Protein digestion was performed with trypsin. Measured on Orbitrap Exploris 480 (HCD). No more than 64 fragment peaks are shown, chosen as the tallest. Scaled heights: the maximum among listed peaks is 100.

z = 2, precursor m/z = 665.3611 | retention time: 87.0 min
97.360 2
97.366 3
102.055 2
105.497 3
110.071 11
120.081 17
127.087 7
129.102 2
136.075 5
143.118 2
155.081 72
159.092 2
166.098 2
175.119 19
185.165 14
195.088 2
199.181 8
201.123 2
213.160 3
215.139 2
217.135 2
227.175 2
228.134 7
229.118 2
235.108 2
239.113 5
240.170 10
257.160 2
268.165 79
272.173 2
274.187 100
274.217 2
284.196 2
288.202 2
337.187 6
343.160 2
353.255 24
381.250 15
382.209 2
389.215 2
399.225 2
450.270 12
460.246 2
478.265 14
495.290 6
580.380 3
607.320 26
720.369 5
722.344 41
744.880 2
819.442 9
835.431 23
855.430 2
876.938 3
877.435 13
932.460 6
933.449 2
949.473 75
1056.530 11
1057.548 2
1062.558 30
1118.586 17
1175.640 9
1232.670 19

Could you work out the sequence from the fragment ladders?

Precursor record: m/z 665.3611 | charge 2+ | neutral mass 1328.708 Da.

In the y series, reading runs from the C-terminus and begins at water plus a proton (19.018):
y1 175.119: +156.101 = R
y2 274.187: +99.068 = V
y3 389.215: +115.028 = D
y4 460.246: +71.031 = A
y5 607.320: +147.074 = F
y6 722.344: +115.024 = D
y7 835.431: +113.087 = L/I
y8 949.473: +114.042 = N
y9 1062.558: +113.085 = L/I
y10 1175.640: +113.082 = L/I
y11 1232.670: +57.030 = G
From the end of the y ladder to the whole peptide (MH+): 97.04 = P

b series, read from the N-terminus, starting from a proton (1.007):
b2 155.081: +154.074 = perhaps G + P (order unknown)
b3 268.165: +113.084 = L/I
b4 381.250: +113.085 = L/I
b5 495.290: +114.040 = N
b? 1056.530: +561.240 = an unresolved gap
From the final b ion to the full peptide (MH+, water subtracted): 255.17 = perhaps R + V (order unknown)

The matched peptide is PGLINLDFADVR, calculated mass 1328.709 Da. The steps do not tell L from I, so the letters chosen there are not shown by the ladders.

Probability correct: 99%
Peak assignments:
- imm F, 120.081
- a2, 127.087
- b2, 155.081
- y1, 175.119
- int LI-CO, 199.181
- int LD-CO, 201.123
- int LI, 227.175
- int IN, 228.134
- int LD, 229.118
- a3, 240.170
- y2-NH3, 257.160
- b3, 268.165
- y2, 274.187
- int GLI, 284.196
- int NLD, 343.160
- a4, 353.255
- b4, 381.250
- y3, 389.215
- y4, 460.246
- b5-NH3, 478.265
- b5, 495.290
- y5, 607.320
- y6, 722.344
- y7, 835.431
- y8, 949.473
- b10, 1056.530
- y9, 1062.558
- y10, 1175.640
- y11, 1232.670